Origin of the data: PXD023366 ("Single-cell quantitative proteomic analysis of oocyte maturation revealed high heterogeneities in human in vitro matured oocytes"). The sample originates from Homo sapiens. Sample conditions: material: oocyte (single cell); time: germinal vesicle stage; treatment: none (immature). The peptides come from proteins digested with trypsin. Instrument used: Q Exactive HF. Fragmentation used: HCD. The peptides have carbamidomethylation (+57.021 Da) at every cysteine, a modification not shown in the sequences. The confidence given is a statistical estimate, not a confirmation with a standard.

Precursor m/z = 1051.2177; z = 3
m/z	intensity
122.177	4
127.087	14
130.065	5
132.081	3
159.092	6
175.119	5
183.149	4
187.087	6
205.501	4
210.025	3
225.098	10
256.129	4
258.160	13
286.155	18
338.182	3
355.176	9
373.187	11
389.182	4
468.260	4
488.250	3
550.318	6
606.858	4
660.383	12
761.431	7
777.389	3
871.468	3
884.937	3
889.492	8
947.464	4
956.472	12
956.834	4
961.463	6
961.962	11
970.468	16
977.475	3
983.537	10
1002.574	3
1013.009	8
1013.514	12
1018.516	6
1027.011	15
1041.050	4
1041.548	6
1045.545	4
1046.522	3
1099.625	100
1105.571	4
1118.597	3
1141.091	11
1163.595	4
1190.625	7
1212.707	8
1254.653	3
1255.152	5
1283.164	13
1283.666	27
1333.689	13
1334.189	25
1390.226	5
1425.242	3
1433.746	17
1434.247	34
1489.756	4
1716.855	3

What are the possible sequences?
VWSLTGQVAEDRFPESHLPIQTPGAFLR
Conf.: 99%
Other possibilities: -

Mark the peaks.
159.09,imm W
175.12,y1
225.10,internal SH
256.13,internal TPG
258.16,a2
286.16,b2
338.18,internal SHL
355.18,b3-H2O
373.19,b3
468.26,b4-H2O
488.25,internal WSLT
550.32,y10(2+)
606.86,y11(2+)
660.38,y6
761.43,y7
871.47,b8
889.49,y8
961.46,b17-H2O(2+)
961.96,b17-NH3(2+)
970.47,b17(2+)
983.54,y17(2+)
1002.57,y9
1027.01,b18(2+)
1041.05,y18(2+)
1041.55,y18(2+) iso1
1045.55,precursor-NH3(3+)
1099.63,y10
1105.57,y19(2+)
1141.09,y20(2+)
1190.63,y21(2+)
1212.71,y11
1254.65,y22(2+)
1255.15,y22(2+) iso1
1283.16,y23(2+)
1283.67,y23(2+) iso1
1333.69,y24(2+)
1334.19,y24(2+) iso1
1390.23,y25(2+)
1425.24,y26-NH3(2+)
1433.75,y26(2+)
1434.25,y26(2+) iso1
1489.76,b13

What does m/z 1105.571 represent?
mz=1105.571; ion=y19(2+); description=the last 19 residues (EDRFPESHLPIQTPGAFLR), charge 2+

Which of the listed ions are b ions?
b2, b3, b8, b13, b17 and b18.